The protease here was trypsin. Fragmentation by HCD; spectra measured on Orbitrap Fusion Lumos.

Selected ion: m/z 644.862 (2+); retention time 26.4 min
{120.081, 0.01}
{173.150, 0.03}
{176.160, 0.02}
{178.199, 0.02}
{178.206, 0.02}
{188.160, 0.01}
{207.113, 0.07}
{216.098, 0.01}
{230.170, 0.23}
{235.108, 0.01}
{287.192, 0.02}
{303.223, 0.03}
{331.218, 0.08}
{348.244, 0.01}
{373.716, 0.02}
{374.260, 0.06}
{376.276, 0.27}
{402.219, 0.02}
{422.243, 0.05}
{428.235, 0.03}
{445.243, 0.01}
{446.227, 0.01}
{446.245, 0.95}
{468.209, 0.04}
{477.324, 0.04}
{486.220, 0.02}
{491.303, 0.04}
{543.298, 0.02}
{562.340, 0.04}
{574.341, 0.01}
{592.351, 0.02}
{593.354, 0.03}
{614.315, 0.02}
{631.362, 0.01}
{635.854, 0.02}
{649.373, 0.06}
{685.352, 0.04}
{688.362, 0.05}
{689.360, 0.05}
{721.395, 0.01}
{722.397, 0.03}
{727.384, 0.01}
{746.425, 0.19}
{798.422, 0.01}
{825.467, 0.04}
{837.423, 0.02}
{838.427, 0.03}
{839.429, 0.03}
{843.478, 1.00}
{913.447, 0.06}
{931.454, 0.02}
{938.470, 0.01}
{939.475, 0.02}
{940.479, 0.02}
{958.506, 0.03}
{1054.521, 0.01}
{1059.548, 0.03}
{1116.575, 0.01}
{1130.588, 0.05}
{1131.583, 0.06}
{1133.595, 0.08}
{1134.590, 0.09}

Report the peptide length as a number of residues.
Its length is 8 residues.

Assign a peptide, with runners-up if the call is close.
[+229.1629]-TDPPSADK[+229.1629] (confident, 99%)

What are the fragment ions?
843.478 y6, 446.245 b2, 376.276 y1, 230.170 cleaved tag, 746.425 y5, 331.218 b1, 913.447 b7, 649.373 y4, 422.243 y6^2, 562.340 y3, 491.303 y2, 468.209 int. PPSAD, 825.467 y6-18, 428.235 b2-18, 303.223 a1, 958.506 y7, 543.298 b3, 635.854 precursor-18^2, 373.716 y5^2, 798.422 b6, 727.384 b5, 631.362 y4-18

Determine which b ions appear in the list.
b1, b2, b3, b5, b6 and b7.